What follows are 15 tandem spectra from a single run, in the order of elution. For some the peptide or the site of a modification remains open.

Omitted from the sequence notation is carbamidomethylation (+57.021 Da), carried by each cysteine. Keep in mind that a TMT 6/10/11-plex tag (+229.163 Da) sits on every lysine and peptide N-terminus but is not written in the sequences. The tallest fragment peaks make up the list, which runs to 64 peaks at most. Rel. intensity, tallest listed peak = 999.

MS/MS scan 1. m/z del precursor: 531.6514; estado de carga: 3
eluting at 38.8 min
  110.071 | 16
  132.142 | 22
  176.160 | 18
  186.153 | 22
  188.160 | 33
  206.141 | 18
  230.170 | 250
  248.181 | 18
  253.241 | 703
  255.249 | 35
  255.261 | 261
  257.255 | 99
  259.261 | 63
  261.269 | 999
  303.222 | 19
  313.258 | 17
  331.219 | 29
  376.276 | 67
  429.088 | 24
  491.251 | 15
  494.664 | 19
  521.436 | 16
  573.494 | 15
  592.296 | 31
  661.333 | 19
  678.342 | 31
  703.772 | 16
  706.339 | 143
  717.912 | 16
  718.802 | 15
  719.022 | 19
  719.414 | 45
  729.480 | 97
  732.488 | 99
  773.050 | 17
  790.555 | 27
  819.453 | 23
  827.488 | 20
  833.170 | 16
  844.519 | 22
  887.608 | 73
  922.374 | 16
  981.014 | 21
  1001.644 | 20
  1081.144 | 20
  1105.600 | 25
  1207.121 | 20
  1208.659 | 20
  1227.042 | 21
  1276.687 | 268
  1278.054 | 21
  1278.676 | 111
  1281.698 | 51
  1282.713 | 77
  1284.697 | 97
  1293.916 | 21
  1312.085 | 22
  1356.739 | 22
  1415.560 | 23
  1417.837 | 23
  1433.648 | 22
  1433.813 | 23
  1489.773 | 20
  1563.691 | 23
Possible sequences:
#1 TCTNPGKK (prob. 90%)
Theoretical neutral mass: 1591.9324 Da; Residues whose order the peaks leave open: G6-K7
Peak annotations: 230.170 is intact tag; 303.222 is a(1); 331.219 is b(1); 376.276 is y(1); 491.251 is b(2); 592.296 is b(3); 678.342 is a(4); 706.339 is b(4); 790.555 is y(3); 887.608 is y(4); 1001.644 is y(5)

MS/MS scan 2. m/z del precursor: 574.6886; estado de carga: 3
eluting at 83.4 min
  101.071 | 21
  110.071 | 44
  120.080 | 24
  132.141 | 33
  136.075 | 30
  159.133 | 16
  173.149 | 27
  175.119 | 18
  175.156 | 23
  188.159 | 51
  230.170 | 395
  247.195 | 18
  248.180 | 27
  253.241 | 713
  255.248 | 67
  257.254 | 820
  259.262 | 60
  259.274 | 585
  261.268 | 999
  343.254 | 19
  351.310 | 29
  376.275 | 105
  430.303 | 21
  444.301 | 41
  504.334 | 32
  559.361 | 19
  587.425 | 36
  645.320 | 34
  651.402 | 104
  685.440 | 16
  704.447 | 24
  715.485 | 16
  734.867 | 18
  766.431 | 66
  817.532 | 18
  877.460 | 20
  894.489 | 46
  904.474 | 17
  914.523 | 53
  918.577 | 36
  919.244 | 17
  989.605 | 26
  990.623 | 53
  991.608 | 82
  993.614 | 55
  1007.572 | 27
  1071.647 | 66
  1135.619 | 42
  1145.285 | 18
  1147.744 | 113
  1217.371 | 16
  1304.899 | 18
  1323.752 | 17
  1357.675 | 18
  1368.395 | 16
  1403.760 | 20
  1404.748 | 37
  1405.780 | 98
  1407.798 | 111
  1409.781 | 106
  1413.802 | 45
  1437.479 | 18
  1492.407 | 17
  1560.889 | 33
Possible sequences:
#1 KQIQDFQK (prob. 90%)
Theoretical neutral mass: 1721.0444 Da; Residues whose order the peaks leave open: none
Peak annotations: 101.071 is imm. Q; 120.080 is imm. F; 230.170 is intact tag; 376.275 is y(1); 504.334 is y(2); 587.425 is b(1); 651.402 is y(3); 715.485 is b(2); 766.431 is y(4); 877.460 is y(5)-NH3; 894.489 is y(5); 1007.572 is y(6); 1071.647 is b(5); 1135.619 is y(7)

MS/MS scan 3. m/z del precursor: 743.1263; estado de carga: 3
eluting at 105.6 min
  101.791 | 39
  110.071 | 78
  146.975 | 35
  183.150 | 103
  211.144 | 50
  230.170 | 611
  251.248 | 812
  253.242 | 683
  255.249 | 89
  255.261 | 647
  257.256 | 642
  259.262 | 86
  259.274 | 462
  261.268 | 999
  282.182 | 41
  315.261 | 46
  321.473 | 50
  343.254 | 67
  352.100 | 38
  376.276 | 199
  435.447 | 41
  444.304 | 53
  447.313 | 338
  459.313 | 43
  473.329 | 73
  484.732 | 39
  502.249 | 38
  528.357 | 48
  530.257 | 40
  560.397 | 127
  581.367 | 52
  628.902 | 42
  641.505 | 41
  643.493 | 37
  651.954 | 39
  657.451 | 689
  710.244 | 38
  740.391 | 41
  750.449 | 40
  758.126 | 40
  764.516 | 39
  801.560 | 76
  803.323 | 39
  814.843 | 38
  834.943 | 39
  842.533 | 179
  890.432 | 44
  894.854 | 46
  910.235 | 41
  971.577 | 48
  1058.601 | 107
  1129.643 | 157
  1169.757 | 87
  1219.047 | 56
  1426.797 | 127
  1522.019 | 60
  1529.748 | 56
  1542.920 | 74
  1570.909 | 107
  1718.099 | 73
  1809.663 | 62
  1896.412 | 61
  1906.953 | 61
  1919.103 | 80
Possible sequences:
#1 LTKPTVASEGGAPIAK (prob. 99%)
Theoretical neutral mass: 2226.3556 Da; Residues whose order the peaks leave open: P4-V6
Peak annotations: 230.170 is intact tag; 282.182 is internal-API; 315.261 is a(1); 343.254 is b(1); 376.276 is y(1); 444.304 is b(2); 447.313 is y(2); 560.397 is y(3); 628.902 is b(8)²⁺; 657.451 is y(4); 750.449 is b(11)²⁺; 801.560 is b(3); 842.533 is y(7); 971.577 is y(8); 1058.601 is y(9); 1129.643 is y(10); 1169.757 is b(7); 1426.797 is y(13); 1542.920 is a(12); 1570.909 is b(12)

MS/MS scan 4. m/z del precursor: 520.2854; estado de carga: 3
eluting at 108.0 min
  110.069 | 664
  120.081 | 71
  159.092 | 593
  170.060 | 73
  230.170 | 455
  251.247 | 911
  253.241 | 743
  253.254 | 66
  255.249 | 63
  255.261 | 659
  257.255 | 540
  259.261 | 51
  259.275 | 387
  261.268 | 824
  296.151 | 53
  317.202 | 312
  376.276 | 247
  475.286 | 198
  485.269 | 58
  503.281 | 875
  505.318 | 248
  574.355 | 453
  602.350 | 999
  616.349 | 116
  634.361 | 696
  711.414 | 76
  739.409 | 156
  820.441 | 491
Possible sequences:
#1 SWVHWEEK (prob. 99%)
Theoretical neutral mass: 1557.8346 Da; Residues whose order the peaks leave open: none
Peak annotations: 159.092 is imm. W; 230.170 is intact tag; 317.202 is b(1); 376.276 is y(1); 475.286 is a(2); 485.269 is b(2)-H2O; 503.281 is b(2); 505.318 is y(2); 574.355 is a(3); 602.350 is b(3); 616.349 is y(3)-H2O; 634.361 is y(3); 711.414 is a(4); 739.409 is b(4); 820.441 is y(4)

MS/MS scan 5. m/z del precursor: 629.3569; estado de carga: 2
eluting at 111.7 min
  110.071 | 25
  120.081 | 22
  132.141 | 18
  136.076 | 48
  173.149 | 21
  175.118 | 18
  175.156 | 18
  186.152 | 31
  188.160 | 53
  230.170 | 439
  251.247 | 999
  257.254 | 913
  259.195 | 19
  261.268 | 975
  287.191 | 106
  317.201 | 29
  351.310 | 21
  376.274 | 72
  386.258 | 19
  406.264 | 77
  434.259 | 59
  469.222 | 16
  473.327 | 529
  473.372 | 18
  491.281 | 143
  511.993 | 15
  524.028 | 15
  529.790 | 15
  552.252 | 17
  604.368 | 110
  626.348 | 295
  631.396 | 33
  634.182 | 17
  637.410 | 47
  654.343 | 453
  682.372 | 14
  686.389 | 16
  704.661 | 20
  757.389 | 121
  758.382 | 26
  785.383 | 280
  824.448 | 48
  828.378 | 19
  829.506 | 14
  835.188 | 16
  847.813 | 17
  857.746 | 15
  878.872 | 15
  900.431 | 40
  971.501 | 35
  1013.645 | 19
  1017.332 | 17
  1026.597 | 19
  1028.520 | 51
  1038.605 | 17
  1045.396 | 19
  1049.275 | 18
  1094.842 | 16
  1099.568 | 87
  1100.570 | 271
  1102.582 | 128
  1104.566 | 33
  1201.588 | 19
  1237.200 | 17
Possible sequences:
#1 GFGYMPK (prob. 99%)
Theoretical neutral mass: 1256.6993 Da; Residues whose order the peaks leave open: none
Peak annotations: 120.081 is imm. F; 136.076 is imm. Y; 230.170 is intact tag; 259.195 is a(1); 287.191 is b(1); 376.274 is y(1); 406.264 is a(2); 434.259 is b(2); 473.327 is y(2); 491.281 is b(3); 604.368 is y(3); 626.348 is a(4); 654.343 is b(4); 757.389 is a(5); 785.383 is b(5); 824.448 is y(5)

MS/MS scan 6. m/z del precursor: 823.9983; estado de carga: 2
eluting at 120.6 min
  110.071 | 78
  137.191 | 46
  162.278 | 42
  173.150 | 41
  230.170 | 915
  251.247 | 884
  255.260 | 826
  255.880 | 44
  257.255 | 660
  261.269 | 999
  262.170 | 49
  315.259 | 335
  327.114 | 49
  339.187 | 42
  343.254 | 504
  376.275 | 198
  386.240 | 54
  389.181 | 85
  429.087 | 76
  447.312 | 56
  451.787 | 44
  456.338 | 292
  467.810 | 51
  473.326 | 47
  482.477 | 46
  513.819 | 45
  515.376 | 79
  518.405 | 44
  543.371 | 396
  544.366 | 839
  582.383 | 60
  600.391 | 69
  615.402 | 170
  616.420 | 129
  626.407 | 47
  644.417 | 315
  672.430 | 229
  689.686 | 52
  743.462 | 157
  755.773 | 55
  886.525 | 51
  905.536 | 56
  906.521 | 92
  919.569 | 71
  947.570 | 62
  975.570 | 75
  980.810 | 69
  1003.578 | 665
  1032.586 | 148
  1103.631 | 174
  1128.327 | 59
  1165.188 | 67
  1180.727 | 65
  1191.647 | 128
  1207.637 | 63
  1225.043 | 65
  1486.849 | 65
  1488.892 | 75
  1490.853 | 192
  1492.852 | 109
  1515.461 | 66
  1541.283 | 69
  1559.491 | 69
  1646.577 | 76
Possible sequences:
#1 LISTPYAGAPAK (prob. 99%)
Theoretical neutral mass: 1645.9809 Da; Residues whose order the peaks leave open: none
Peak annotations: 230.170 is intact tag; 315.259 is a(1); 343.254 is b(1); 376.275 is y(1); 389.181 is internal-PYAG; 447.312 is y(2); 456.338 is b(2); 515.376 is a(3); 543.371 is b(3); 544.366 is y(3); 615.402 is y(4); 616.420 is a(4); 626.407 is b(4)-H2O; 644.417 is b(4); 672.430 is y(5); 743.462 is y(6); 886.525 is b(6)-H2O; 906.521 is y(7); 947.570 is a(7); 975.570 is b(7); 1003.578 is y(8); 1032.586 is b(8); 1103.631 is b(9); 1191.647 is y(10)

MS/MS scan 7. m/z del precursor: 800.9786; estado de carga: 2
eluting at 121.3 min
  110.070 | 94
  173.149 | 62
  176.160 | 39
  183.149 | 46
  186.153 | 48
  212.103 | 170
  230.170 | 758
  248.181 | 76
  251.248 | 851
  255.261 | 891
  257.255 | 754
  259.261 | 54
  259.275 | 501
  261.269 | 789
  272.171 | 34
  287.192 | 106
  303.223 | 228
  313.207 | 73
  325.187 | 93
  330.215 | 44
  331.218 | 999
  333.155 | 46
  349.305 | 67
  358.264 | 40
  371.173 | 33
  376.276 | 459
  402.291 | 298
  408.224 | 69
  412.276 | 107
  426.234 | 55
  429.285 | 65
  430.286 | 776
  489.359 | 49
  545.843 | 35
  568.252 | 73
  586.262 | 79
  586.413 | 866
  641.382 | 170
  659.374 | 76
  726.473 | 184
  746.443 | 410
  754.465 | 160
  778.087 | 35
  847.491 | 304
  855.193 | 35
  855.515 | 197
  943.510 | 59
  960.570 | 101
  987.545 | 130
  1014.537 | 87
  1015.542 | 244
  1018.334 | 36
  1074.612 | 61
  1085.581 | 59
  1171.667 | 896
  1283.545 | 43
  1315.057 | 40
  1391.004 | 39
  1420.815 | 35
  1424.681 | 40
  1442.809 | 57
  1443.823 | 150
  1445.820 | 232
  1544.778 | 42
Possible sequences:
#1 TVPNLTCPIK (prob. 99%)
Theoretical neutral mass: 1599.9424 Da; Residues whose order the peaks leave open: none
Peak annotations: 212.103 is internal-PN; 230.170 is intact tag; 303.223 is a(1); 325.187 is internal-PNL; 331.218 is b(1); 358.264 is y(1)-H2O; 371.173 is internal-CPI; 376.276 is y(1); 402.291 is a(2); 412.276 is b(2)-H2O; 426.234 is internal-PNLT; 430.286 is b(2); 489.359 is y(2); 586.262 is internal-PNLTC; 586.413 is y(3); 641.382 is b(4); 726.473 is a(5); 746.443 is y(4); 754.465 is b(5); 847.491 is y(5); 855.515 is b(6); 960.570 is y(6); 987.545 is a(7); 1015.542 is b(7); 1074.612 is y(7); 1171.667 is y(8)

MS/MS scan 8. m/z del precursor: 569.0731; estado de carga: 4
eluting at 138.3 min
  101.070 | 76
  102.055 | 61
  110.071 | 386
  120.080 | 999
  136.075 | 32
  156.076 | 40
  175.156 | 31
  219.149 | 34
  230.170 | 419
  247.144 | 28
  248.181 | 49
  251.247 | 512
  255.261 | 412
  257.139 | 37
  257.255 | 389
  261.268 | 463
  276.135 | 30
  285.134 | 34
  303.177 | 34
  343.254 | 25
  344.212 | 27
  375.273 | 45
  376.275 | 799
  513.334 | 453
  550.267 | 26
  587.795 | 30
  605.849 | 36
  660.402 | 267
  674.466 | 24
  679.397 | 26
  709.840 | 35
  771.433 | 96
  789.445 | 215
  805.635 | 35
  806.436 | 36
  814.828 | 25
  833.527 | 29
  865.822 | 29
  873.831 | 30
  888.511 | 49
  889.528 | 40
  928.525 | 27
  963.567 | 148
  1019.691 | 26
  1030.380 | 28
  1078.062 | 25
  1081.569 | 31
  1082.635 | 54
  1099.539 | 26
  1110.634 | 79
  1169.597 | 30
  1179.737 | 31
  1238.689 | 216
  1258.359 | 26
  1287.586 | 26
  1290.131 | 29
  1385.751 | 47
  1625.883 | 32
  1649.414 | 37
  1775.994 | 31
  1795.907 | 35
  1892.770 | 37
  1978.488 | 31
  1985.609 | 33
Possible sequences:
#1 KFDNFQFVEFHK (prob. 99%)
Theoretical neutral mass: 2272.2613 Da; Residues whose order the peaks leave open: K1-N4
Peak annotations: 101.070 is imm. Q; 102.055 is imm. E; 110.071 is imm. H; 120.080 is imm. F; 219.149 is internal-FV-CO; 230.170 is intact tag; 247.144 is internal-FV; 257.139 is internal-FH-CO; 276.135 is internal-FQ; 285.134 is internal-FH; 376.275 is y(1); 513.334 is y(2); 660.402 is y(3); 771.433 is y(4)-H2O; 789.445 is y(4); 888.511 is y(5); 963.567 is b(4); 1082.635 is a(5); 1110.634 is b(5); 1238.689 is b(6); 1385.751 is b(7)

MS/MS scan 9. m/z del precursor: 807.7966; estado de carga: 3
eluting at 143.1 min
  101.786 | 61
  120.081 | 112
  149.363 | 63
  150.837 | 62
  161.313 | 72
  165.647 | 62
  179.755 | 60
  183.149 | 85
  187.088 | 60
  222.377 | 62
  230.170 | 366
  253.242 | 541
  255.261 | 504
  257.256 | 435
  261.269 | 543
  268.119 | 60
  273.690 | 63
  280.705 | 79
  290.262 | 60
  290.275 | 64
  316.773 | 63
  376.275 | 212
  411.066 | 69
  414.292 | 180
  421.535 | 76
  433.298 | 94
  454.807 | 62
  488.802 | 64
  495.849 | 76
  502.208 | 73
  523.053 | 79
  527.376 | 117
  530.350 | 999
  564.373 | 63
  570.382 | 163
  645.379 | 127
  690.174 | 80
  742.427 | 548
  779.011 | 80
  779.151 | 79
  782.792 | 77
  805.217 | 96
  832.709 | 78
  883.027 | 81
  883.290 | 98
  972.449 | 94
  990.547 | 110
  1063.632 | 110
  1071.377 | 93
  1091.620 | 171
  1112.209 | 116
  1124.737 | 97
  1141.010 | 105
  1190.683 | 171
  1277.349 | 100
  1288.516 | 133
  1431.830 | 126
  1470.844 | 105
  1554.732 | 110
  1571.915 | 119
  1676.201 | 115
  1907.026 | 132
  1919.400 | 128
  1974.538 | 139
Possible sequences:
#1 DKFNQVQITFPDPGK (prob. 99%)
Theoretical neutral mass: 2420.3672 Da; Residues whose order the peaks leave open: D1-Q5, Q7-I8, T9-F10
Peak annotations: 120.081 is imm. F; 230.170 is intact tag; 376.275 is y(1); 433.298 is y(2); 530.350 is y(3); 645.379 is y(4); 742.427 is y(5); 990.547 is y(7); 1063.632 is a(5); 1091.620 is b(5); 1190.683 is b(6); 1431.830 is b(8)

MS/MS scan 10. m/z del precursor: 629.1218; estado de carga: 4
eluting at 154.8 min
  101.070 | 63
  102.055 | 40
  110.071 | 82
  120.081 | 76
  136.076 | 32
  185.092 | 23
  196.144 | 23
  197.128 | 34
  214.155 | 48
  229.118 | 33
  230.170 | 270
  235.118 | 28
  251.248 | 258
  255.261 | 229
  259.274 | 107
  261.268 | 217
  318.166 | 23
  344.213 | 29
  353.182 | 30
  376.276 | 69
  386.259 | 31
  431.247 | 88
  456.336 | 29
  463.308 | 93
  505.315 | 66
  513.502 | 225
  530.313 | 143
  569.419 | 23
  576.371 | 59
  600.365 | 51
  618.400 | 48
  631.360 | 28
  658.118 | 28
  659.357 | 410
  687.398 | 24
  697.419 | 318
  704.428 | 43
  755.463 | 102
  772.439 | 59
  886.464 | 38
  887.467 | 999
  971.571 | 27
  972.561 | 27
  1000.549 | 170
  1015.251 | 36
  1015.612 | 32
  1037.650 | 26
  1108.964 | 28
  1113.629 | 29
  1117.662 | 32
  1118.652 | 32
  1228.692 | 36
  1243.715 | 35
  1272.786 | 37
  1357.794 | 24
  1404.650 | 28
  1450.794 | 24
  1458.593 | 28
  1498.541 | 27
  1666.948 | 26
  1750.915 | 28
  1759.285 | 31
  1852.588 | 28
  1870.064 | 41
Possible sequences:
#1 NSVELDIIQAFKPHSK (prob. 99%)
Theoretical neutral mass: 2512.4622 Da; Residues whose order the peaks leave open: A10-K12
Peak annotations: 101.070 is imm. Q; 102.055 is imm. E; 110.071 is imm. H; 120.081 is imm. F; 229.118 is internal-VE; 230.170 is intact tag; 235.118 is internal-PH; 344.213 is b(1); 376.276 is y(1); 431.247 is b(2); 463.308 is y(2); 505.315 is y(9)³⁺; 530.313 is b(3); 576.371 is internal-AFK; 600.365 is y(3); 631.360 is a(4); 659.357 is b(4); 697.419 is y(4); 704.428 is internal-QAFK; 772.439 is b(5); 887.467 is b(6); 972.561 is a(7); 1000.549 is b(7); 1037.650 is y(5)-NH3; 1113.629 is b(8); 1272.786 is y(7)

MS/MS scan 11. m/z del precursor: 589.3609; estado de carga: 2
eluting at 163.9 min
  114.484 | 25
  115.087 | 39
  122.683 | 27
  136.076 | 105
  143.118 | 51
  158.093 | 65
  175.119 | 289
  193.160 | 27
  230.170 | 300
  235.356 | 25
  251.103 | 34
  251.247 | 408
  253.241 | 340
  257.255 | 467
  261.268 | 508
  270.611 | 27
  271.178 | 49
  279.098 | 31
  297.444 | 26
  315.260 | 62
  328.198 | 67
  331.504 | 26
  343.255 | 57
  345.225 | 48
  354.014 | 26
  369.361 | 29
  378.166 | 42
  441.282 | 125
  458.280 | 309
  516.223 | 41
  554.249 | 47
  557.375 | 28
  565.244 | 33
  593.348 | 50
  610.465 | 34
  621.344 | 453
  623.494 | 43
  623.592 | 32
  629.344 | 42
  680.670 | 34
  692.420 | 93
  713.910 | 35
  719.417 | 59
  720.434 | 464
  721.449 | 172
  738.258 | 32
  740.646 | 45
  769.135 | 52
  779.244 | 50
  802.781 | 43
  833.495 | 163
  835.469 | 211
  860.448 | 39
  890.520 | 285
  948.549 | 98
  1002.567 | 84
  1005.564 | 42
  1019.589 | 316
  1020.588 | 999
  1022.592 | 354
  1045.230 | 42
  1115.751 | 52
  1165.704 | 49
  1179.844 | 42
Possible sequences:
#1 LDYVLGLR (prob. 99%)
Theoretical neutral mass: 1176.7069 Da; Residues whose order the peaks leave open: V4-L5
Peak annotations: 136.076 is imm. Y; 158.093 is y(1)-NH3; 175.119 is y(1); 230.170 is intact tag; 271.178 is y(2)-NH3; 315.260 is a(1); 328.198 is y(3)-NH3; 343.255 is b(1); 345.225 is y(3); 378.166 is internal-DYV; 441.282 is y(4)-NH3; 458.280 is b(2); 557.375 is y(5); 593.348 is a(3); 621.344 is b(3); 720.434 is y(6); 833.495 is b(5); 835.469 is y(7); 890.520 is b(6)

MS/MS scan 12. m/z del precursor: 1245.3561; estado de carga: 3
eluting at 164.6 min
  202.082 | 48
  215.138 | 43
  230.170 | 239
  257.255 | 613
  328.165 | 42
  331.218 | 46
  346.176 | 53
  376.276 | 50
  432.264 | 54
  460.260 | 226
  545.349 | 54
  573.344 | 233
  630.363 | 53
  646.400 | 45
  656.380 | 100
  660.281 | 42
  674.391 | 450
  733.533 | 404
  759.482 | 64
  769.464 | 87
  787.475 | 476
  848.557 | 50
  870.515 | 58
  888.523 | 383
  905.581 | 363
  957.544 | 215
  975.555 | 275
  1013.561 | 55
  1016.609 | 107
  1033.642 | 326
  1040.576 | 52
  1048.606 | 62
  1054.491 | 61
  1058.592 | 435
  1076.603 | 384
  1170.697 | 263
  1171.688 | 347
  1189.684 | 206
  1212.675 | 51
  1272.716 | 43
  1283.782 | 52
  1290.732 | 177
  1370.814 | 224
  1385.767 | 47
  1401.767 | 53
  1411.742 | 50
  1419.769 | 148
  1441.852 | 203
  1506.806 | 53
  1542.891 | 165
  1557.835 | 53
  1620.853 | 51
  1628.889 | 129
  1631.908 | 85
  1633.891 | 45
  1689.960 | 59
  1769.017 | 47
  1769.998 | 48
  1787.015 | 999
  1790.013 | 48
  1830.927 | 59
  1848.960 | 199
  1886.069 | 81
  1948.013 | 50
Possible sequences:
#1 TELTLTSTITESNLDVPFTASLHQGDKK (prob. 99%)
Theoretical neutral mass: 3733.0394 Da; Residues whose order the peaks leave open: L14-D15
Peak annotations: 202.082 is internal-SN; 215.138 is internal-LT; 230.170 is intact tag; 328.165 is internal-PFT-H2O; 331.218 is b(1); 346.176 is internal-PFT; 376.276 is y(1); 432.264 is a(2); 460.260 is b(2); 545.349 is a(3); 573.344 is b(3); 646.400 is a(4); 656.380 is b(4)-H2O; 674.391 is b(4); 733.533 is y(2); 759.482 is a(5); 769.464 is b(5)-H2O; 787.475 is b(5); 848.557 is y(3); 870.515 is b(6)-H2O; 888.523 is b(6); 905.581 is y(4); 957.544 is b(7)-H2O; 975.555 is b(7); 1016.609 is y(5)-NH3; 1033.642 is y(5); 1048.606 is y(15)-H2O²⁺; 1058.592 is b(8)-H2O; 1076.603 is b(8); 1170.697 is y(6); 1189.684 is b(9); 1272.716 is b(10)-H2O; 1283.782 is y(7); 1290.732 is b(10); 1370.814 is y(8); 1401.767 is b(11)-H2O; 1419.769 is b(11); 1441.852 is y(9); 1506.806 is b(12); 1542.891 is y(10); 1620.853 is b(13); 1628.889 is y(26)-H2O²⁺; 1689.960 is y(11); 1769.017 is y(12)-H2O; 1769.998 is y(12)-NH3; 1787.015 is y(12); 1848.960 is b(15); 1948.013 is b(16)

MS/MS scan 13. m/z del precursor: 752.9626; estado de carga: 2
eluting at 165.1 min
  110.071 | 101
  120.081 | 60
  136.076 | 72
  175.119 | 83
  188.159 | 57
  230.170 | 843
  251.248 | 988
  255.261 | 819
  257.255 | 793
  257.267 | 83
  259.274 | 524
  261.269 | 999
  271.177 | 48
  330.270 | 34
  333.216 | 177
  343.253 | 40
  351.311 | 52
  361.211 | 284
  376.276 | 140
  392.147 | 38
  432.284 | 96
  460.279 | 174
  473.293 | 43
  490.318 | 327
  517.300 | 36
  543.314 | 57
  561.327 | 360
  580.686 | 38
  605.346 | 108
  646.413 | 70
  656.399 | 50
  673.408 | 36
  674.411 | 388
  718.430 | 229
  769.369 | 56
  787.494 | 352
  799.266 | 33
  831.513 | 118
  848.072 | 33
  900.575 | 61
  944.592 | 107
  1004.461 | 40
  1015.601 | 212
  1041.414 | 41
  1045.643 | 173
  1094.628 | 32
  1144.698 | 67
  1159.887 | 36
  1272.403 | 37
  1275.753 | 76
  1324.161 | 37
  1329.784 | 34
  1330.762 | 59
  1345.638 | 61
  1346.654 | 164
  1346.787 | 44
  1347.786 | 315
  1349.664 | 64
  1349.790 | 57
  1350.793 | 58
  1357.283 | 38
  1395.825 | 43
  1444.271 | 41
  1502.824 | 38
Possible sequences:
#1 MVTLLLDNK (prob. 99%)
Theoretical neutral mass: 1503.9100 Da; Residues whose order the peaks leave open: none
Peak annotations: 230.170 is intact tag; 333.216 is a(1); 361.211 is b(1); 376.276 is y(1); 432.284 is a(2); 460.279 is b(2); 473.293 is y(2)-NH3; 490.318 is y(2); 543.314 is b(3)-H2O; 561.327 is b(3); 605.346 is y(3); 646.413 is a(4); 656.399 is b(4)-H2O; 674.411 is b(4); 718.430 is y(4); 787.494 is b(5); 831.513 is y(5); 900.575 is b(6); 944.592 is y(6); 1015.601 is b(7); 1045.643 is y(7)

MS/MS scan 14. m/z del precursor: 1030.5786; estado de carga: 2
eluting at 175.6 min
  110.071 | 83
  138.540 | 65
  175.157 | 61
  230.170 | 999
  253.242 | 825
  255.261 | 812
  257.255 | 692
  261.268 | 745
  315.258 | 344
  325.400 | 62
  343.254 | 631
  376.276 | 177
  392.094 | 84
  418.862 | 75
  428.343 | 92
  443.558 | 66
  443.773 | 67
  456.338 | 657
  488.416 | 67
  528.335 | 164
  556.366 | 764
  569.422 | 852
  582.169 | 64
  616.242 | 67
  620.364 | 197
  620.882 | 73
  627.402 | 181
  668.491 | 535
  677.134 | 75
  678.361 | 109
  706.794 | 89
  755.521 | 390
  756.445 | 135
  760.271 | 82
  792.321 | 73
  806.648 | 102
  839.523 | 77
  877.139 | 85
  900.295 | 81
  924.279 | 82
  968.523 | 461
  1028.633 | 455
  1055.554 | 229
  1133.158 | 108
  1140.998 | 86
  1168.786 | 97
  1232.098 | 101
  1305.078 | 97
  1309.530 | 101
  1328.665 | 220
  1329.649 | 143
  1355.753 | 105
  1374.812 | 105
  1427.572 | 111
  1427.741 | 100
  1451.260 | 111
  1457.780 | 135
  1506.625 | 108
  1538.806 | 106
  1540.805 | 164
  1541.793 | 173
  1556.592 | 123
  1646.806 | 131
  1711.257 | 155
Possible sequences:
#1 IILVSWSPDEAPM(ox)K (prob. 99%)
Theoretical neutral mass: 2059.1429 Da; Residues whose order the peaks leave open: W6-S7, P8-A11, P12-M13
Peak annotations: 230.170 is intact tag; 315.258 is a(1); 343.254 is b(1); 376.276 is y(1); 428.343 is a(2); 456.338 is b(2); 556.366 is y(3)-CH4SO; 569.422 is b(3); 620.364 is y(3); 627.402 is y(4)-CH4SO; 668.491 is b(4); 755.521 is b(5); 756.445 is y(5)-CH4SO; 968.523 is y(7)-CH4SO; 1028.633 is b(7); 1055.554 is y(8)-CH4SO; 1328.665 is y(10)-CH4SO; 1427.741 is y(11)-CH4SO

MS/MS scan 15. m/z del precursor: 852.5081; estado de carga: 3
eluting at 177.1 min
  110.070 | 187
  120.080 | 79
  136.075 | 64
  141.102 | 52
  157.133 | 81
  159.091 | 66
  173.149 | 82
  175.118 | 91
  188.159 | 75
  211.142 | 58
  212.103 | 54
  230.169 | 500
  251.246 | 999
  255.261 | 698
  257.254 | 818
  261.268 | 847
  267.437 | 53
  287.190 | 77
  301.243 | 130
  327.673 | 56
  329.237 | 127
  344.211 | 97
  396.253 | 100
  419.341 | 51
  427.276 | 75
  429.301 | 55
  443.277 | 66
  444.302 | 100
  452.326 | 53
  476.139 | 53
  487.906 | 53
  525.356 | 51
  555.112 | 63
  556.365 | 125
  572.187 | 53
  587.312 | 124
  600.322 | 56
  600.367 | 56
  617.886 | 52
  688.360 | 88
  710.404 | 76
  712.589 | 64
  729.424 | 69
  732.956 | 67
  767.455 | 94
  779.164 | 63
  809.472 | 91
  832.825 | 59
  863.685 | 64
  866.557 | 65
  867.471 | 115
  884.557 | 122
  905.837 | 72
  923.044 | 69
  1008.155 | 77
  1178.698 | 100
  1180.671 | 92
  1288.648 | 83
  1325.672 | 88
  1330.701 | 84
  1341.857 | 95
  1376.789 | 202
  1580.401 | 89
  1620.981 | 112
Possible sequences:
#1 GHYTIGKEIVDLVLDRIR (prob. 45%)
#2 GHYTIGKEIVDLVLDRLR (prob. 45%)
Mass alone cannot separate the I and L versions.
Peak annotations for the leading candidate: 110.070 is imm. H; 136.075 is imm. Y; 175.118 is y(1); 230.169 is intact tag; 287.190 is b(1); 396.253 is a(2); 427.276 is y(3)-NH3; 444.302 is y(3); 587.312 is b(3); 688.360 is b(4); 729.424 is b(9)²⁺; 866.557 is y(7)-H2O; 884.557 is y(7)
Looks chimeric with: VPVSLIQSFEK (2+), giving 525.356 is b(3); 867.471 is y(5); 1180.671 is y(8); 1376.789 is y(10)

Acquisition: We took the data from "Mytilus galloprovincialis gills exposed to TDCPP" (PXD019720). Organism(s): Mytilus galloprovincialis. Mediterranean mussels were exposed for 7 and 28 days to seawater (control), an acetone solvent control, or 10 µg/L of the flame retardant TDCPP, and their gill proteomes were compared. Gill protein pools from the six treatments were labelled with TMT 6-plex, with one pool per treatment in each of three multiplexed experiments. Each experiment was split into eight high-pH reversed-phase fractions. Experimental condition: run type: fraction series; material: gills; mixed conditions: control, solvent control (acetone) and TDCPP 10 µg/L at 7 and 28 days; extract: high pH reversed-phase peptide fraction; fraction: fraction 7. Digestion of the proteins employed trypsin. MS/MS acquired on LTQ Orbitrap Elite.